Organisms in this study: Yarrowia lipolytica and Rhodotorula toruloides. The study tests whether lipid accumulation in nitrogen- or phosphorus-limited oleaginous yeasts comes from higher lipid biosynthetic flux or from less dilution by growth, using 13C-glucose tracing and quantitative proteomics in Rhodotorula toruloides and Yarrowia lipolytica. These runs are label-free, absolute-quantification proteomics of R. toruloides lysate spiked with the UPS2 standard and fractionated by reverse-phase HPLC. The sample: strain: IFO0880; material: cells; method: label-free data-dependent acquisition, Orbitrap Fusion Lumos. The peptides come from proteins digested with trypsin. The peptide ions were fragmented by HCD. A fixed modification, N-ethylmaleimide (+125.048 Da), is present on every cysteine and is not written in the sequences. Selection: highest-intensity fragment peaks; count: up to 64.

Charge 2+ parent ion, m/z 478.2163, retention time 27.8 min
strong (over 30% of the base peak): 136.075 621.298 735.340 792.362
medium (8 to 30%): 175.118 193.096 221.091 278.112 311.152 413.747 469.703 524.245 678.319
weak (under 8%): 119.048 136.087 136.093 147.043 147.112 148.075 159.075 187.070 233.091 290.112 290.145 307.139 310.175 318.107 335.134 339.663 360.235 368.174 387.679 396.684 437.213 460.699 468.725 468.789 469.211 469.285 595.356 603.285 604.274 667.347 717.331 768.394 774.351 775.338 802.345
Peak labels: 136.075 imm. Y, 175.118 y1, 193.096 a2, 221.091 b2, 278.112 b3, 290.145 y2, 307.139 a4, 311.152 y5++, 335.134 b4, 339.663 y6++, 368.174 y7++, 387.679 y8-H2O++, 396.684 y8++, 437.213 y3, 469.211 prec-H2O++, 469.703 prec-NH3++, 524.245 y4, 603.285 y5-H2O, 604.274 y5-NH3, 621.298 y5, 678.319 y6, 717.331 y7-H2O, 735.340 y7, 774.351 y8-H2O, 775.338 y8-NH3, 792.362 y8
ID: YGGGPSFDR (confident)
Mods: none; Share of listed intensity explained: 90%; Bonds covered: 8 of 8; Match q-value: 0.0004